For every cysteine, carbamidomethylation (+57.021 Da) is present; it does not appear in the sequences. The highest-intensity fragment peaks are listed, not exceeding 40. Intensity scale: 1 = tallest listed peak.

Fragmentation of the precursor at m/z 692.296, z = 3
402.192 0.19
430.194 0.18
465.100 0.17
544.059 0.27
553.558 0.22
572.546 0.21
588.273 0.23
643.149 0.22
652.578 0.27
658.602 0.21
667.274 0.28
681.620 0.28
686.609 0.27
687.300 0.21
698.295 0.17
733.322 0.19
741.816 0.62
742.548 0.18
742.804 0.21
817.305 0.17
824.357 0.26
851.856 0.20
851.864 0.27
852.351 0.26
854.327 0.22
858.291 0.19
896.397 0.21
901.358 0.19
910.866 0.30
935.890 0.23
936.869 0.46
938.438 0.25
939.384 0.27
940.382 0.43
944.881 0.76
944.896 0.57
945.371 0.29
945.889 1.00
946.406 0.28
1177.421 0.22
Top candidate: SVADGYSENNVFY(+79.97)GHHAK (prob. 0.90)
PTMs: phosphorylation on Y13 | Matched intensity: 26% | Bond coverage: 6 of 17 | From protein: WD repeat-containing protein 1 (WDR1, O75083) | Species: Homo sapiens | Measured neutral mass: 2073.866 Da | Specificity: one end was not made by the enzyme | Stretches of unproven order: S1-V2, A3-D4, E8-V11, F12-K18
What each peak is: 430.194 b5 | 686.609 precursor-NH3³⁺ | 698.295 y11²⁺ | 741.816 y12²⁺ | 851.856 y14²⁺ | 852.351 y14²⁺ isotope | 935.890 y16-H2O²⁺ | 939.384 y7 | 944.881 y16²⁺

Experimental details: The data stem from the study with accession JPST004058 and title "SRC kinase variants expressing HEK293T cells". The biological material was derived from Homo sapiens. Experimental condition: strain: HEK293T; material: cell lysate; extract: TiO2 phosphopeptide enrichment. Peptides were generated by digestion with trypsin.